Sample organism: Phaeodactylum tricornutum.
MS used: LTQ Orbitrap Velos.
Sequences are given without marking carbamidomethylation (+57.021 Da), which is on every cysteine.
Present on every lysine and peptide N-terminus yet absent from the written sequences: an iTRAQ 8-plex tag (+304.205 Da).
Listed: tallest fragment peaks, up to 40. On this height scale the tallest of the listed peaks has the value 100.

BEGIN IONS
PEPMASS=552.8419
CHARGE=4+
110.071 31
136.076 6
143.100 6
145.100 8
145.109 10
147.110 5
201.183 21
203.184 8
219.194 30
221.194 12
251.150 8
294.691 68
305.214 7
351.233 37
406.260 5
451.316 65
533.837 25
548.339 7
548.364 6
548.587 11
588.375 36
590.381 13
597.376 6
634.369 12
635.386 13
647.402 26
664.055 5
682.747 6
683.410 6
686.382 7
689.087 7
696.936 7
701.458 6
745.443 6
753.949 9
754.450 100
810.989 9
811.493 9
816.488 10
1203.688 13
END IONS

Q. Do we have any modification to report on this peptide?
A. No reportable modification.

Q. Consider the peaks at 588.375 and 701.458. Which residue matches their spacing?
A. The distance between the peaks is 113.083, which fits the residue mass of leucine or isoleucine (L/I), 113.084.

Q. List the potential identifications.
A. TLDKLNVDIHK
Estimated confidence: almost certain, 99%

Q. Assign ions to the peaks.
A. 110.071 imm H, 251.150 internal IH, 294.691 y2 2+, 305.214 intact tag, 351.233 y3 2+, 406.260 b1, 451.316 y1, 533.837 b4 2+, 548.339 prec-H2O 4+, 548.587 prec-NH3 4+, 588.375 y2, 590.381 b5 2+, 634.369 b3, 647.402 b6 2+, 696.936 b7 2+, 701.458 y3, 745.443 b8-H2O 2+, 754.450 b8 2+, 810.989 b9 2+, 811.493 b9 2+ isotope, 816.488 y4